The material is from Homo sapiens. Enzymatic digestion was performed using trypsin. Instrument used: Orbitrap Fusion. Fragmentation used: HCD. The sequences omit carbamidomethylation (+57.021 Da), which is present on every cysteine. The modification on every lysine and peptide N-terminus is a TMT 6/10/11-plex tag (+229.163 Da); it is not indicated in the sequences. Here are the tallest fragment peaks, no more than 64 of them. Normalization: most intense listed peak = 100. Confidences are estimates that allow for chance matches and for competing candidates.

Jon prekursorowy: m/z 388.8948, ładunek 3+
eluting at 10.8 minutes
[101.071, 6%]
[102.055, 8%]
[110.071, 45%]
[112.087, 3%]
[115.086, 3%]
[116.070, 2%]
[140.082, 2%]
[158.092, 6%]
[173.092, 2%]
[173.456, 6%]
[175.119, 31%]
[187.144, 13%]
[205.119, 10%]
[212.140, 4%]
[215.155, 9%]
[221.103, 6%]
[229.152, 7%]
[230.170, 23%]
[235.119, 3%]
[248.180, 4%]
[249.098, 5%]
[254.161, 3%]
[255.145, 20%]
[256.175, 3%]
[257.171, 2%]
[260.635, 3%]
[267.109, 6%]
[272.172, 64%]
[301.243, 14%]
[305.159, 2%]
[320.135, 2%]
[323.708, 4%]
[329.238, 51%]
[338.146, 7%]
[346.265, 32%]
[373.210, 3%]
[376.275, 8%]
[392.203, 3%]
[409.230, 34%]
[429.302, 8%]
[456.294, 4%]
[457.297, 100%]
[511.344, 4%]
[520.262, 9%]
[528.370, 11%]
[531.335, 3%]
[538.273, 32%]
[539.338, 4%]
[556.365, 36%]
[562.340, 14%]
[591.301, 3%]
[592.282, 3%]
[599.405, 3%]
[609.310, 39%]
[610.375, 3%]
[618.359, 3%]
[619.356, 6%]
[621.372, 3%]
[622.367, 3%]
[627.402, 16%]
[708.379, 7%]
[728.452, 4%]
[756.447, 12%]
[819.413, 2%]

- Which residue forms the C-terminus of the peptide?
  R = arginine.

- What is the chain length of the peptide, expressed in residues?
  8 residues long.

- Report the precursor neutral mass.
  1163.663 Da [(m/z − 1.00728) × 3].

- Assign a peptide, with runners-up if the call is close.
  VQVAEHPR
Estimated confidence: high
Runners-up: none

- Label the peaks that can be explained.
  101.071 imm(Q)
102.055 imm(E)
110.071 imm(H)
112.087 imm(R-NH3)
158.092 y1-NH3
175.119 y1
205.119 y3^2
230.170 whole tag
235.119 HP internal
249.098 EH-H2O internal
254.161 y2-H2O
255.145 y2-NH3
260.635 y4-H2O^2
267.109 EH internal
272.172 y2
301.243 a1
305.159 y5^2
320.135 AEH-H2O internal
329.238 b1
338.146 AEH internal
392.203 y3-NH3
409.230 y3
429.302 a2
457.297 b2
520.262 y4-H2O
528.370 a3
538.273 y4
539.338 b3-NH3
556.365 b3
591.301 y5-H2O
592.282 y5-NH3
599.405 a4
609.310 y5
610.375 b4-NH3
627.402 b4
708.379 y6
728.452 a5
756.447 b5
819.413 y7-NH3